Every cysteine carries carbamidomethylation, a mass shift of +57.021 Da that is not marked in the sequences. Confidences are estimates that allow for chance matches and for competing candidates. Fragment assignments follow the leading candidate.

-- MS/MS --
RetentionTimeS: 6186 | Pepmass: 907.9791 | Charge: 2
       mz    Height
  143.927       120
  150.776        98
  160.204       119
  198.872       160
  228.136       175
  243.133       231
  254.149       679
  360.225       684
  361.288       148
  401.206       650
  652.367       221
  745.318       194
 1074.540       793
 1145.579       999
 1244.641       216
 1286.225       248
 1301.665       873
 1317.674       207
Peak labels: 360.225 [y4], 1074.540 [y11], 1145.579 [y12], 1244.641 [y13], 1301.665 [y14], 401.206 [b4], 254.149 [b3-H2O], 652.367 [b7-H2O], 228.136 [internal-GVA], 243.133 [internal-IE]
Call: GTIEIGVAASEQEAVAAAK (uncertain, 45%); or GTIELGVAASEQEAVAAAK (uncertain, 45%)
Observed mass: 1813.944 Da

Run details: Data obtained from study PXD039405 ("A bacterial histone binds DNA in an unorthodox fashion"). Recorded for this sample: organism: Bdellovibrio bacteriovorus; material: cells; extract: whole cell extract; method: Q Exactive, HCD, 120 min gradient. The sample was digested using trypsin. Method used for fragmentation: HCD.